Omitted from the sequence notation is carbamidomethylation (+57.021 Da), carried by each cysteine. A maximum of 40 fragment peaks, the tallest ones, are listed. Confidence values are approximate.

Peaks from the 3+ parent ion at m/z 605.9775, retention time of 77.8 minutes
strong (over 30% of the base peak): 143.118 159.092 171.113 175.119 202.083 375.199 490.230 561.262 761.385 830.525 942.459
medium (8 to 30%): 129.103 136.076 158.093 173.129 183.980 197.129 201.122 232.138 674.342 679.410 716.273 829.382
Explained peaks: 175.119 -> y1 | 375.199 -> y3 | 490.230 -> y4 | 561.262 -> y5 | 674.342 -> y6 | 761.385 -> y7 | 716.273 -> b6 | 829.382 -> b7 | 942.459 -> b8 | 158.093 -> y1-NH3 | 173.129 -> internal-LS-CO | 201.122 -> internal-LS
Possible sequences:
- EGEERDILLSLADAER (99%)
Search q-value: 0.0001; Precursor neutral mass: 1814.911 Da; Order not shown by the fragments: E1-D6, A14-E15

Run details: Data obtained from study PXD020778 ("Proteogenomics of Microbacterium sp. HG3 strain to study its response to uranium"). This one is from Microbacterium sp. Experimental condition: strain: HG3. The digesting enzyme was trypsin. The mass spectrometer used for acquisition was Q Exactive HF.